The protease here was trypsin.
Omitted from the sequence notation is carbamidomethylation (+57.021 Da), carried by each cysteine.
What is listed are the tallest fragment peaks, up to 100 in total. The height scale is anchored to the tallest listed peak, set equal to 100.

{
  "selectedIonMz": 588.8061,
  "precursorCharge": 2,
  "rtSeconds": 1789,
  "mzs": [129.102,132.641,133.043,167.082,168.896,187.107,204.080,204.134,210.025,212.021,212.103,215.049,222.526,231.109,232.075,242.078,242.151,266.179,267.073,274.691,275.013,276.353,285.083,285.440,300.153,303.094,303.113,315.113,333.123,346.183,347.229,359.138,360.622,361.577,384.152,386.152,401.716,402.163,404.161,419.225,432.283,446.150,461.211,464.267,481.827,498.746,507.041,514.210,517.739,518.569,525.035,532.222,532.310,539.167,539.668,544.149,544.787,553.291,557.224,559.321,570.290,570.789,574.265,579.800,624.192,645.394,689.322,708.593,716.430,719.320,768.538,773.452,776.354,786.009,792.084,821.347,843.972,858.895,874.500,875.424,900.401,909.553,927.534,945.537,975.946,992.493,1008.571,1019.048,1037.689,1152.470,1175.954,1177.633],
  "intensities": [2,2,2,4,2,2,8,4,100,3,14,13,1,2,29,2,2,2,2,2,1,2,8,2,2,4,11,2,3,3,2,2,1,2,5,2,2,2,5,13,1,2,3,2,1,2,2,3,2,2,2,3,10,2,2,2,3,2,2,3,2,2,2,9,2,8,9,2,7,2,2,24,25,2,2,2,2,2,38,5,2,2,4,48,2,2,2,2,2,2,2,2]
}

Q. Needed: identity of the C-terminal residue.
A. Lysine, symbol K.

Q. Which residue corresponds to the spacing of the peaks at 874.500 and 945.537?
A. Spacing 71.037 -> alanine (A), residue mass 71.037.

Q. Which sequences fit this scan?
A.
  ACATGAIISQGK | confident

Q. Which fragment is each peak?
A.
y1-H2O 129.102
imm. C(cam) 133.043
y2-NH3 187.107
a2 204.080
y2 204.134
b2 232.075
internal-GAI 242.151
b3 303.113
internal-CAT-H2O 315.113
internal-CAT 333.123
b4-H2O 386.152
b4 404.161
y4 419.225
y10-H2O++ 464.267
b6-H2O 514.210
b6 532.222
y5 532.310
y11++ 553.291
precursor-H2O++ 579.800
y6 645.394
y7 716.430
y8 773.452
y9 874.500
y10-H2O 927.534
y10 945.537

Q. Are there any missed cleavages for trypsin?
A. There are none.

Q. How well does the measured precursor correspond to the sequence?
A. Error +0.7 ppm vs. calculated m/z 588.8057.

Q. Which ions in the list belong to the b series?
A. b2, b3, b4 and b6.

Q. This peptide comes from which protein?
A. [Fe] hydrogenase, HymB subunit (hymB, A0A916KM88), residues 583 to 594.